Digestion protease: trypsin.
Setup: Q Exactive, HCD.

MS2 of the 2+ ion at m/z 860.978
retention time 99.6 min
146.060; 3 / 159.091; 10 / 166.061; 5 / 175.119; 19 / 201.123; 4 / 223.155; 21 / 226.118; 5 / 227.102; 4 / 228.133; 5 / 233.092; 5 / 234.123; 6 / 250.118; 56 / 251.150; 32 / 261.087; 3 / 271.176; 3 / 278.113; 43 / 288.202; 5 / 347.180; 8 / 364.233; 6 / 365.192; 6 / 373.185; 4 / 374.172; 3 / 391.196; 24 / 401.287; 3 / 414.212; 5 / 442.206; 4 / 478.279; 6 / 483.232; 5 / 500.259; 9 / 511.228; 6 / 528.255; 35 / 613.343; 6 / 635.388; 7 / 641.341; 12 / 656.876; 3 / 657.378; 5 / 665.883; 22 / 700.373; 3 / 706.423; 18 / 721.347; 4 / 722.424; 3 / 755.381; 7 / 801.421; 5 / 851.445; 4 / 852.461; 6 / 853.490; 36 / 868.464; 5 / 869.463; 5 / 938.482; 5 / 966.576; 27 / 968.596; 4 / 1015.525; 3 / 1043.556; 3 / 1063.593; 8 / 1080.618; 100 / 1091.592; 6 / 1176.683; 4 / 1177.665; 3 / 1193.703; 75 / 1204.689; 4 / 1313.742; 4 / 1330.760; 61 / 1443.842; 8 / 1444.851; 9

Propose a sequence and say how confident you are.
- NYIHLNLFASFILR, 99%

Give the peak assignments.
* 175.12 = y1
* 223.16 = int. IH-CO
* 228.13 = int. LN
* 250.12 = a2
* 251.15 = int. IH
* 261.09 = b2-NH3
* 271.18 = y2-NH3
* 278.11 = b2
* 288.20 = y2
* 364.23 = int. IHL
* 365.19 = int. HLN
* 373.19 = b3-H2O
* 374.17 = b3-NH3
* 391.20 = b3
* 401.29 = y3
* 414.21 = int. YIH
* 478.28 = int. IHLN
* 500.26 = a4
* 511.23 = b4-NH3
* 528.26 = b4
* 613.34 = a5
* 635.39 = y5
* 641.34 = b5
* 656.88 = y11-H2O++
* 665.88 = y11++
* 706.42 = y6
* 722.42 = y12++
* 755.38 = b6
* 851.45 = b7-NH3
* 852.46 = parent-NH3++
* 853.49 = y7
* 868.46 = b7
* 869.46 = b7 iso1
* 966.58 = y8
* 1015.53 = b8
* 1063.59 = y9-NH3
* 1080.62 = y9
* 1176.68 = y10-NH3
* 1193.70 = y10
* 1313.74 = y11-NH3
* 1330.76 = y11
* 1443.84 = y12
* 1444.85 = y12 iso1

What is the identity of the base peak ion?
m/z 1080.618, ion y9, the last 9 residues (NLFASFILR), charge 1+.

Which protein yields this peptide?
Glucagon-like peptide 1 receptor (Glp1r, P32301), residues 177 to 190; number of other genes with the same peptide: 1.

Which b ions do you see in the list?
b2, b3, b4, b5, b6, b7 and b8.